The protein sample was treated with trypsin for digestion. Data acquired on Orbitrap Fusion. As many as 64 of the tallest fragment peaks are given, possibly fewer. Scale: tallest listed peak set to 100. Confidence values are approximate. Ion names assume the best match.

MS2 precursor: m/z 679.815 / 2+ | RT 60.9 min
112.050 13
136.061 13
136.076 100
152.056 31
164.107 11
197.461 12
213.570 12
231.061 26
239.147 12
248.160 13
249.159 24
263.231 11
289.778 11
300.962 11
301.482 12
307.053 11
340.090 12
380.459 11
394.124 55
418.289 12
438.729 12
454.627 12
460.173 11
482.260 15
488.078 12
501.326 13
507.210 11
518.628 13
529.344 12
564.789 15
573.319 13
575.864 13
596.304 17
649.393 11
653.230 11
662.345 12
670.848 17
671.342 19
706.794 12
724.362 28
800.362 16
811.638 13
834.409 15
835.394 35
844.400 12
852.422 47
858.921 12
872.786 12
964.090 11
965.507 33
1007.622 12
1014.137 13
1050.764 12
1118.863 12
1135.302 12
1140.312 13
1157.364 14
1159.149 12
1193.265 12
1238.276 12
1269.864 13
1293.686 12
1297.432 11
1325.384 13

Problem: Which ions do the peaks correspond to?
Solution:
y2 +TK	248.16
y4 +SF	482.26
y5 +N	596.30
y6 +Q	724.36
y7 +Q	852.42
y8 +L	965.51
y9^2 +Y	564.79
b2 +DD	231.06
b3 +Y	394.12
b4 +L	507.21
y7-H2O	834.41
y7-NH3	835.39
Imm-Y	136.08

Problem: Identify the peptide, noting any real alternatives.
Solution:
#1 DDYLQQNSFTK (0.99)

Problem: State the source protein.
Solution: H(+)-transporting two-sector ATPase (CHLRE_10g461050v5, A8I164), residues 511 to 521.

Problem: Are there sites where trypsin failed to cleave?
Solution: None were missed.